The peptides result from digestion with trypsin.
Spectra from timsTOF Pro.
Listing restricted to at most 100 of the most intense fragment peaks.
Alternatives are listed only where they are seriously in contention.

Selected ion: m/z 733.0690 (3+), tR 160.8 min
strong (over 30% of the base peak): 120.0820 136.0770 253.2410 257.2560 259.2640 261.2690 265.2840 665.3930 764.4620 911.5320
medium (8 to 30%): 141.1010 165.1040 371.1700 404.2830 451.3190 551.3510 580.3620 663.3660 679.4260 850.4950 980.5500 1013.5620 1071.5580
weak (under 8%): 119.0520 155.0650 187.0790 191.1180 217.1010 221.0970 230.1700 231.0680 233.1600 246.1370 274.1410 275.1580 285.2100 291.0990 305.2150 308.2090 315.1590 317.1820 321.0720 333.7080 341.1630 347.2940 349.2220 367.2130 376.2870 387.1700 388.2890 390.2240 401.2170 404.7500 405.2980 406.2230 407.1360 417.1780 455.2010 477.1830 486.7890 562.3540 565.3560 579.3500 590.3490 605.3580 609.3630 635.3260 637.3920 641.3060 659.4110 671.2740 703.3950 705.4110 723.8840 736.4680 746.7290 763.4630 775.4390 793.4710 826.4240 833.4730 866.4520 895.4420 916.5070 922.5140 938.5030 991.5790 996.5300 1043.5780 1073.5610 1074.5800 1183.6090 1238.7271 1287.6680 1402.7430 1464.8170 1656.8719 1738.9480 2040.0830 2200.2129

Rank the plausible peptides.
[TMTpro]-VFNVFC[Carbamidomethyl]LYGNVEK[TMTpro]
Confidence in the match: near certain

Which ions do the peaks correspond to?
120.0820 immonium F, 136.0770 immonium Y, 305.2150 whole tag, 376.2870 a1, 404.2830 b1, 451.3190 y1, 551.3510 b2, 562.3540 y2-H2O, 580.3620 y2, 635.3260 y8-NH3 2+, 665.3930 b3, 679.4260 y3, 736.4680 a4, 764.4620 b4, 793.4710 y4, 833.4730 y5-NH3, 850.4950 y5, 911.5320 b5, 996.5300 y6-NH3, 1013.5620 y6, 1071.5580 b6

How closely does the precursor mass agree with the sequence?
theoretical_mz=733.0706; error=-2.1 ppm.

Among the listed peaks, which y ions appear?
y1, y2, y3, y4, y5 and y6.

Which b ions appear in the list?
b1, b2, b3, b4, b5 and b6.

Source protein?
Heterogeneous nuclear ribonucleoprotein L (Hnrnpl, A0A8C2L885), residues 435 to 447.